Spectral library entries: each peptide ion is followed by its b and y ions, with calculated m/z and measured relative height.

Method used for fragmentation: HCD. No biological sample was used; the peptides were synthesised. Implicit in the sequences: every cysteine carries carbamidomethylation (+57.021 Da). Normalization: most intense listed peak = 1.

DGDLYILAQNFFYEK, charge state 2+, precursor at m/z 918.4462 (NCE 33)
147.1128/0.38 <y1>
173.0557/0.20 <b2>
276.1554/0.14 <y2>
288.0826/1.00 <b3>
401.1667/0.47 <b4>
439.2187/0.36 <y3>
564.2300/0.39 <b5>
586.2871/0.34 <y4>
677.3141/0.12 <b6>
733.3555/0.16 <y5>
790.3981/0.05 <b7>
847.3985/0.19 <y6>
861.4352/0.05 <b8>
975.4570/0.14 <y7>
1046.4941/0.58 <y8>
1159.5782/0.70 <y9>
1272.6624/0.36 <y10>
1435.7256/0.15 <y11>

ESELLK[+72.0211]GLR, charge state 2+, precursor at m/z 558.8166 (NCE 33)
175.1190/0.25 <y1>
217.0819/0.13 <b2>
273.1739/0.02 <y4++>
288.2030/0.06 <y2>
329.7159/0.08 <y5++>
345.2245/0.76 <y3>
346.1245/0.12 <b3>
386.2580/0.04 <y6++>
459.2086/0.03 <b4>
545.3406/1.00 <y4>
658.4246/0.93 <y5>
771.5087/0.48 <y6>
900.5513/0.30 <y7>
987.5833/0.09 <y8>

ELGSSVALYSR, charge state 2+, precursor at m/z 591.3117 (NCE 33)
175.1190/0.19 <y1>
243.1339/0.12 <b2>
262.1510/0.11 <y2>
300.1554/0.02 <b3>
387.1874/0.01 <b4>
425.2143/0.23 <y3>
538.2984/0.27 <y4>
609.3355/0.84 <y5>
708.4039/0.33 <y6>
795.4359/0.40 <y7>
882.4680/0.18 <y8>
939.4894/1.00 <y9>

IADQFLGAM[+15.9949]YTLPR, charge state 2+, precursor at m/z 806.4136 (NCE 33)
175.1190/0.16 <y1>
185.1284/0.35 <b2>
272.1717/0.50 <y2>
300.1554/0.23 <b3>
385.2558/0.19 <y3>
428.2140/0.14 <b4>
486.3035/0.14 <y4>
519.2761/0.01 <y9++>
575.2824/0.17 <b5>
649.3668/0.18 <y5>
688.3665/0.02 <b6>
745.3879/0.01 <b7>
796.4022/0.14 <y6>
816.4250/0.03 <b8>
867.4393/0.14 <y7>
924.4608/1.00 <y8>
1037.5448/0.58 <y9>
1184.6133/0.30 <y10>
1312.6719/0.05 <y11>
1427.6987/0.06 <y12>
1498.7358/0.03 <y13>

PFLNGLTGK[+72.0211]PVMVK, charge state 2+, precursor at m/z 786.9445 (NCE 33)
147.1128/0.31 <y1>
245.1284/1.00 <b2>
246.1812/0.15 <y2>
358.2125/0.19 <b3>
377.2217/0.22 <y3>
472.2554/0.07 <b4>
573.3429/0.75 <y5>
773.4590/0.06 <y6>
830.4804/0.19 <y7>
931.5281/0.43 <y8>
1000.5462/0.12 <b9>
1044.6122/0.06 <y9>
1097.5990/0.22 <b10>
1101.6337/0.24 <y10>
1215.6765/0.33 <y11>
1328.7606/0.23 <y12>
1475.8291/0.05 <y13>

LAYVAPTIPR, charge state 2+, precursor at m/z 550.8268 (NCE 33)
175.1190/0.19 <y1>
185.1284/0.25 <b2>
272.1717/0.11 <y2>
292.1818/0.10 <y5++>
327.7003/0.04 <y6++>
348.1918/0.83 <b3>
385.2558/0.01 <y3>
447.2602/0.33 <b4>
486.3035/0.08 <y4>
518.2973/0.09 <b5>
583.3562/1.00 <y5>
654.3933/0.94 <y6>
753.4617/0.46 <y7>
916.5251/0.33 <y8>
987.5622/0.13 <y9>

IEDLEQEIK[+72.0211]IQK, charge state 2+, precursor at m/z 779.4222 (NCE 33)
147.1128/0.28 <y1>
243.1339/0.53 <b2>
275.1714/0.20 <y2>
358.1609/1.00 <b3>
388.2554/0.31 <y3>
471.2449/0.08 <b4>
588.3715/0.50 <y4>
600.2875/0.05 <b5>
701.4556/0.26 <y5>
728.3461/0.08 <b6>
830.4982/0.29 <y6>
857.3887/0.05 <b7>
958.5568/0.31 <y7>
1087.5994/0.36 <y8>
1200.6835/0.14 <y9>
1315.7103/0.33 <y10>
1444.7529/0.10 <y11>